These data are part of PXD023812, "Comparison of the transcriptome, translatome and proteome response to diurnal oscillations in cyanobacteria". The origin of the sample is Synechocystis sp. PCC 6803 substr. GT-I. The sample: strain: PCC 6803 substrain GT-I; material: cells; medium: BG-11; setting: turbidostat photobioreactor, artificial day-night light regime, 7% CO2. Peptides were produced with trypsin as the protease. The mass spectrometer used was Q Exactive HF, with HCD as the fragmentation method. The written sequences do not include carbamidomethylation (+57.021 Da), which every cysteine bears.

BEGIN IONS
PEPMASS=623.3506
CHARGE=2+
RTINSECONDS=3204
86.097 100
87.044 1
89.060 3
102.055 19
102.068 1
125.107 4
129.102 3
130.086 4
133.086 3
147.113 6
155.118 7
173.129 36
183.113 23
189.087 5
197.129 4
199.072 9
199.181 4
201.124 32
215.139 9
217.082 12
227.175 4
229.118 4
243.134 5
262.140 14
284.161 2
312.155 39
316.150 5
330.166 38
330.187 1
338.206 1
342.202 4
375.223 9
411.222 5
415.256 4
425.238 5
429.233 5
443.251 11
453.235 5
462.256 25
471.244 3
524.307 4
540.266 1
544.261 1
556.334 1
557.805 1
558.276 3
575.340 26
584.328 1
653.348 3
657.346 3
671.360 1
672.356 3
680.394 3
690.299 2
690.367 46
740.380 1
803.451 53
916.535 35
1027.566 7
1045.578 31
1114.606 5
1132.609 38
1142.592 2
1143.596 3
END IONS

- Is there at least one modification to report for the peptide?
  None to report.

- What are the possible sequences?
  LSELLDLSLDK (high, 99%)

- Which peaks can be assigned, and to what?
  147.11	y1 +K
262.14	y2 +D
375.22	y3 +L
462.26	y4 +S
575.34	y5 +L
690.37	y6 +D
803.45	y7 +L
916.54	y8 +L
1045.58	y9 +E
1132.61	y10 +S
201.12	b2 +LS
330.17	b3 +E
443.25	b4 +L
556.33	b5 +L
671.36	b6 +D
129.10	y1-H2O
130.09	y1-NH3
672.36	y6-H2O
1027.57	y9-H2O
1114.61	y10-H2O
557.81	y10-H2O 2+
183.11	b2-H2O
312.16	b3-H2O
425.24	b4-H2O
653.35	b6-H2O
173.13	a2
415.26	a4
189.09	int. SE-CO
199.07	int. SE-H2O
199.18	int. LL-CO
215.14	int. EL-CO
217.08	int. SE
227.18	int. LL
229.12	int. LD
243.13	int. EL
316.15	int. DLS
342.20	int. LLD
429.23	int. LDLS
471.24	int. ELLD
86.10	immonium L/I
102.06	immonium E

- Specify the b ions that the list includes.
  b2, b3, b4, b5 and b6.

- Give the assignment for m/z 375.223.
  m/z 375.223 is assigned as y3, that is, the last 3 residues (LDK), charge 1+.

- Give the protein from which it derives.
  Protein Thf1 (thf1, P73956), residues 173 to 183.